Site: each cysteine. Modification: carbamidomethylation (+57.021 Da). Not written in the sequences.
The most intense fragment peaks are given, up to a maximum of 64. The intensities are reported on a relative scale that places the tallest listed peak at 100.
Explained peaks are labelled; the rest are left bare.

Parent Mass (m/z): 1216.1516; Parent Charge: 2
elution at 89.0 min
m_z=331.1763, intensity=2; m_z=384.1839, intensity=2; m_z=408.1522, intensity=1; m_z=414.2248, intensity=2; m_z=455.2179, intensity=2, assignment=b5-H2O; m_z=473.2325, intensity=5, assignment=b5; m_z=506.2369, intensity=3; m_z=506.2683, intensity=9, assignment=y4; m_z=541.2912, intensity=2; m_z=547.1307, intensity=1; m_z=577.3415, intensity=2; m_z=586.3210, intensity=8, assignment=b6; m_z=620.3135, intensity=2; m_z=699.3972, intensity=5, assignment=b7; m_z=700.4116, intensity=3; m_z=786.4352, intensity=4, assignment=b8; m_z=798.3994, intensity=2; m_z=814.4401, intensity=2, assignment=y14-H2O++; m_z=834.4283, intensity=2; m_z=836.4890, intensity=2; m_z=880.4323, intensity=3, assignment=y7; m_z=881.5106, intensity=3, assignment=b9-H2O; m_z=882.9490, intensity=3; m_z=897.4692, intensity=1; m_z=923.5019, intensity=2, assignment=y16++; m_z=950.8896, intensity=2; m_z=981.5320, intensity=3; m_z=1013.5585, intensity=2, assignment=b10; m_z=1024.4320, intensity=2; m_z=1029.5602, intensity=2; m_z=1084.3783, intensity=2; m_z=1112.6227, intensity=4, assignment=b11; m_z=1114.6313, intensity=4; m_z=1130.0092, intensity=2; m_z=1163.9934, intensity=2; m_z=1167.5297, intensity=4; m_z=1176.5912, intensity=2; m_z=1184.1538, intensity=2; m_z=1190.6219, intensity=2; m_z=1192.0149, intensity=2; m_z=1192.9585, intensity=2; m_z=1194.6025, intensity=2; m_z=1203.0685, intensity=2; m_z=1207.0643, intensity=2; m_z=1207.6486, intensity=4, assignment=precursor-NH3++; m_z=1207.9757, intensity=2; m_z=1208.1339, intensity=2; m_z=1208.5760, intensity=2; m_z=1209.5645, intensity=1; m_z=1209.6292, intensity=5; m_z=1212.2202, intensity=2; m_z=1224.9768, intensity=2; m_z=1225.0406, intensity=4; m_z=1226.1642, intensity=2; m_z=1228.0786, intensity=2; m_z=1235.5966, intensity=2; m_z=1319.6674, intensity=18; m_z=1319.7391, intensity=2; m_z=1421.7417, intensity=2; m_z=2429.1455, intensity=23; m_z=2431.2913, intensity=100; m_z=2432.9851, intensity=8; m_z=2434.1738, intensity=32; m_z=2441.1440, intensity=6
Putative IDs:
#1 STGQVLISLNVPITKNM(+15.99)LPSFR | 90%
Precursor mass error: -17.2 ppm
Source protein: Complement C3-like (LOC116062589, A0A8D0ABE1)
Observed mass: 2430.289 Da
Residues the ladder does not order: S1-V5, L9-N10, P12-K15, N16-L18, P19-R22

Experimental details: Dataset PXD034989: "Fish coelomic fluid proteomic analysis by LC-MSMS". The protease here was trypsin. The mass spectrometer used for acquisition was timsTOF Pro.